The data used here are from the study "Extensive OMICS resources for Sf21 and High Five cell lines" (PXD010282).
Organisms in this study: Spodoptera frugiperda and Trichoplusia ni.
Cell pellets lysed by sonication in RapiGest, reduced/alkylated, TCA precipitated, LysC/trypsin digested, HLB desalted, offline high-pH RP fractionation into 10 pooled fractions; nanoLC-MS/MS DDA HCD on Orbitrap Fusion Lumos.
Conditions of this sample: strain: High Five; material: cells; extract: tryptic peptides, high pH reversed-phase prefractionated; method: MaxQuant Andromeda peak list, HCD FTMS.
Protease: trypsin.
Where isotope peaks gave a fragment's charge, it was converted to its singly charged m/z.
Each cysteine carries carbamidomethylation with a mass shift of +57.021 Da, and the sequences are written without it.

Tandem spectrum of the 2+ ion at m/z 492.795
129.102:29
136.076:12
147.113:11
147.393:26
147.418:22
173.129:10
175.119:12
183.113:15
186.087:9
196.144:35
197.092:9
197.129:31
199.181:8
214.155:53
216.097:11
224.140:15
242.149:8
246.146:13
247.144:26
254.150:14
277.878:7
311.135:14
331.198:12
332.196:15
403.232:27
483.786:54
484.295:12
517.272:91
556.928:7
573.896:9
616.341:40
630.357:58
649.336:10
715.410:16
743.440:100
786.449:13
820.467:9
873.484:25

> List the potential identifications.
QILLNAGQK (near certain)

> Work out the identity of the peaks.
147.113	y1
332.196	y3
403.232	y4
517.272	y5
630.357	y6
743.440	y7
242.149	b2
129.102	y1-H2O
224.140	b2-H2O
820.467	b8-H2O
214.155	a2
483.786	precursor-H2O^2
186.087	internal-NA

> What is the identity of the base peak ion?
Peak at m/z 743.440, assigned y7: the last 7 residues (LLNAGQK), charge 1+.

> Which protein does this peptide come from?
Uncharacterized protein LOC118282435 (LOC118282435, A0A9R0E1I0, Spodoptera frugiperda), residues 585 to 593 (not unique: other genes encoding it, 2).

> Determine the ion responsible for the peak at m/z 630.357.
The peak at m/z 630.357 is y6: the last 6 residues (LNAGQK), charge 1+.